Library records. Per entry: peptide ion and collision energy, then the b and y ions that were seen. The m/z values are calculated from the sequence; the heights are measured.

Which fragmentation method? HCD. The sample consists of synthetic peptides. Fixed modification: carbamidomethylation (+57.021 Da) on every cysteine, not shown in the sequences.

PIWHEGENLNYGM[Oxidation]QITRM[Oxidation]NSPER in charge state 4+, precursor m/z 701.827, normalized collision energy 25
175.119|4.0 [y1]
211.144|6.5 [b2]
332.166|2.3 [b5++]
360.677|2.4 [b6++]
397.223|2.1 [b3]
425.198|5.8 [b7++]
453.217|1.5 [y7++]
482.220|40.5 [b8++]
503.740|3.7 [y8++]
534.282|3.0 [b4]
538.762|19.8 [b9++]
538.917|10.0 [y13+++]
560.282|5.7 [y9++]
576.931|6.1 [y14+++]
595.783|28.5 [b10++]
602.289|5.5 [y5]
614.626|2.1 [y15+++]
624.312|13.6 [y10++]
663.325|5.7 [b5]
677.315|9.8 [b11++]
697.829|100.0 [y11++]
726.340|52.4 [y12++]
803.362|4.0 [y20+++]
807.872|39.6 [y13++]
843.372|3.2 [b14++]
849.389|7.0 [b7]
864.893|41.7 [y14++]
865.389|42.2 [y21+++]
921.435|4.6 [y15++]
963.432|17.3 [b8]
1076.516|6.5 [b9]
1190.559|6.1 [b10]

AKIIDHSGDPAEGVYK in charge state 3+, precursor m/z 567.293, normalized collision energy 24
147.113|3.8 [y1]
200.139|24.8 [b2]
310.176|5.2 [y2]
313.223|6.5 [b3]
339.700|5.9 [b6++]
382.203|17.2 [y7++]
383.216|4.7 [b7++]
409.245|0.3 [y3]
411.727|2.0 [b8++]
426.307|2.1 [b4]
439.716|1.4 [y8++]
466.266|3.6 [y4]
469.241|46.6 [b9++]
511.743|1.3 [y10++]
517.767|1.2 [b10++]
541.334|2.8 [b5]
553.285|4.3 [b11++]
580.273|8.8 [y11++]
595.309|3.3 [y5]
617.807|2.1 [b12++]
637.786|8.7 [y12++]
646.318|3.7 [b13++]
666.346|2.5 [y6]
678.393|2.7 [b6]
694.328|26.5 [y13++]
695.852|4.4 [b14++]
750.870|100.0 [y14++]
763.398|35.1 [y7]
777.383|2.0 [b15++]
814.918|0.9 [y15++]
822.447|0.4 [b8]
878.425|1.7 [y8]
935.447|5.6 [y9]
937.474|7.3 [b9]
1022.479|5.1 [y10]
1034.526|0.4 [b10]
1274.565|0.6 [y12]
1291.628|0.3 [b13]
1387.649|0.5 [y13]
1390.696|0.3 [b14]

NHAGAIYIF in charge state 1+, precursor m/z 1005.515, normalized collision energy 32
252.109|79.2 [b2]
323.146|54.1 [b3]
380.168|28.7 [b4]
451.205|100.0 [b5]
564.289|77.7 [b6]
727.352|53.5 [b7]
840.436|16.7 [b8]

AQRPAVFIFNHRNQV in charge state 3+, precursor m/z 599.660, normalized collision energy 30
118.086|15.5 [y1]
200.103|11.0 [b2]
327.178|10.9 [y5++]
356.204|8.0 [b3]
385.719|39.0 [b7++]
442.261|12.2 [b8++]
457.733|32.6 [y7++]
514.275|16.7 [y8++]
516.289|24.8 [y4]
524.294|18.6 [b5]
587.809|10.4 [y9++]
623.362|67.9 [b6]
653.348|49.3 [y5]
721.389|13.5 [y12++]
767.391|65.0 [y6]
770.431|100.0 [b7]
776.418|9.0 [b13++]
840.448|15.3 [b14++]
883.515|54.5 [b8]
914.459|71.5 [y7]
1027.543|11.4 [y8]
1030.583|12.9 [b9]

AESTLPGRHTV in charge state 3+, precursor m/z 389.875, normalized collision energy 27
110.071|1.5 [Imm-H]
118.086|1.1 [y1]
201.087|19.4 [b2]
219.134|4.8 [y2]
285.161|2.3 [y5++]
333.688|44.0 [y6++]
390.230|12.3 [y7++]
484.270|8.3 [y9++]
512.294|1.1 [y4]
548.791|1.5 [y10++]
569.315|8.6 [y5]
666.368|100.0 [y6]
779.452|8.6 [y7]
880.500|2.1 [y8]

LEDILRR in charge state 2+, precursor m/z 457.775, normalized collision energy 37
175.119|74.0 [y1]
243.134|19.1 [b2]
279.198|100.0 [y4++]
331.220|4.6 [y2]
336.711|37.4 [y5++]
358.161|29.7 [b3]
401.233|20.1 [y6++]
444.304|8.4 [y3]
471.245|4.5 [b4]
557.388|6.8 [y4]
584.329|0.7 [b5]
672.415|9.6 [y5]
740.430|5.7 [b6]
801.458|5.9 [y6]

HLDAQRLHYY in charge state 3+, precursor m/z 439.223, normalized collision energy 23
182.081|30.9 [y1]
251.150|8.2 [b2]
345.145|20.4 [y2]
361.191|3.2 [b6++]
366.177|5.6 [b3]
417.733|4.7 [b7++]
437.214|1.0 [b4]
475.746|10.5 [y7++]
482.203|1.0 [y3]
486.262|100.0 [b8++]
533.259|9.0 [y8++]
567.794|22.3 [b9++]
589.801|16.1 [y9++]
721.374|4.3 [b6]
834.458|4.4 [b7]

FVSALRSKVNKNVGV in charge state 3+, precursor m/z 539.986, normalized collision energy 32
118.086|6.2 [y1]
175.108|3.2 [y2]
247.144|17.7 [b2]
334.176|1.2 [b3]
388.219|1.8 [y4]
516.314|1.9 [y5]
550.830|2.1 [y10++]
607.372|4.6 [y11++]
630.357|3.4 [y6]
642.891|10.0 [y12++]
686.407|100.0 [y13++]
722.425|2.8 [b13++]
735.941|19.2 [y14++]
750.936|1.7 [b14++]

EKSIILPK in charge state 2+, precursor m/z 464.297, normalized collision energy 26
147.113|10.8 [y1]
244.166|100.0 [y2]
258.145|5.0 [b2]
335.729|0.3 [y6++]
345.177|3.0 [b3]
357.250|33.6 [y3]
399.776|17.7 [y7++]
458.261|1.7 [b4]
470.334|21.0 [y4]
571.345|3.1 [b5]
583.418|12.7 [y5]
670.450|89.8 [y6]
684.429|6.0 [b6]
781.482|1.7 [b7]
798.545|1.6 [y7]

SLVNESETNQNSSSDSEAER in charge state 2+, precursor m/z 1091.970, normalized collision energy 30
175.119|43.6 [y1]
201.123|100.0 [b2]
300.192|35.2 [b3]
304.162|26.1 [y2]
375.199|62.0 [y3]
414.235|19.4 [b4]
504.241|22.0 [y4]
541.223|4.6 [y10++]
543.277|37.8 [b5]
591.273|85.0 [y5]
630.309|10.1 [b6]
662.274|2.2 [y12++]
706.300|35.9 [y6]
759.352|7.8 [b7]
777.319|2.2 [y14++]
793.332|54.3 [y7]
820.835|2.5 [y15++]
860.400|10.3 [b8]
880.364|65.6 [y8]
885.356|5.5 [y16++]
942.378|2.7 [y17++]
967.396|86.1 [y9]
991.912|2.1 [y18++]
1048.454|1.6 [y19++]
1081.439|90.7 [y10]
1102.501|10.5 [b10]
1209.498|45.4 [y11]
1216.544|2.5 [b11]
1303.576|3.1 [b12]
1323.541|73.6 [y12]
1424.588|82.0 [y13]
1553.631|33.0 [y14]
1640.663|53.8 [y15]
1769.706|10.4 [y16]
1883.749|10.8 [y17]

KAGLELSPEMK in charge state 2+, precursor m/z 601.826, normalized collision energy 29
147.113|56.2 [y1]
200.139|22.5 [b2]
257.161|6.4 [b3]
278.153|100.0 [y2]
370.245|13.6 [b4]
407.196|4.3 [y3]
463.253|1.4 [b9++]
499.287|13.5 [b5]
504.249|72.5 [y4]
591.281|37.4 [y5]
612.372|18.2 [b6]
699.404|33.0 [b7]
704.365|29.8 [y6]
796.456|1.7 [b8]
833.407|40.0 [y7]
925.499|86.8 [b9]
946.491|9.6 [y8]
1003.513|76.9 [y9]
1056.539|28.4 [b10]
1074.550|82.6 [y10]

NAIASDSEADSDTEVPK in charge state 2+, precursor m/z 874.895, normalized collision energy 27
147.113|2.7 [y1]
186.087|50.0 [b2]
244.166|60.2 [y2]
299.171|95.8 [b3]
343.234|10.4 [y3]
370.208|20.9 [b4]
457.241|4.1 [b5]
472.277|2.8 [y4]
572.267|5.0 [b6]
573.324|9.3 [y5]
659.299|2.6 [b7]
688.351|3.5 [y6]
690.294|2.4 [y13++]
725.813|2.1 [y14++]
775.383|13.6 [y7]
782.355|10.2 [y15++]
788.342|2.6 [b8]
859.379|1.9 [b9]
890.410|15.7 [y8]
961.447|29.2 [y9]
974.406|2.6 [b10]
1090.490|14.8 [y10]
1176.465|1.1 [b12]
1177.522|27.4 [y11]
1277.513|0.9 [b13]
1292.549|26.9 [y12]
1379.581|63.8 [y13]
1406.555|3.3 [b14]
1450.618|100.0 [y14]
1505.624|5.1 [b15]
1563.702|9.7 [y15]

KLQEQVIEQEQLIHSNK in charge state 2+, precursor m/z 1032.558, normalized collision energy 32
147.113|9.2 [y1]
242.186|5.8 [b2]
261.156|19.4 [y2]
348.188|31.6 [y3]
370.245|11.8 [b3]
485.247|100.0 [y4]
499.287|8.6 [b4]
598.331|30.5 [y5]
627.346|9.5 [b5]
711.415|16.7 [y6]
726.414|27.4 [b6]
839.473|32.3 [y7]
839.499|32.3 [b7]
858.968|9.2 [b14++]
902.484|4.1 [b15++]
911.968|3.8 [y15++]
959.505|8.1 [b16++]
968.510|46.4 [y16++]
968.516|46.4 [y8]
1096.575|20.9 [y9]
1225.617|39.6 [y10]
1225.642|39.6 [b10]
1338.701|39.2 [y11]
1353.701|11.3 [b11]
1437.770|14.4 [y12]
1466.785|9.1 [b12]
1565.828|9.5 [y13]
1579.869|14.5 [b13]
1694.871|9.2 [y14]
1716.928|3.7 [b14]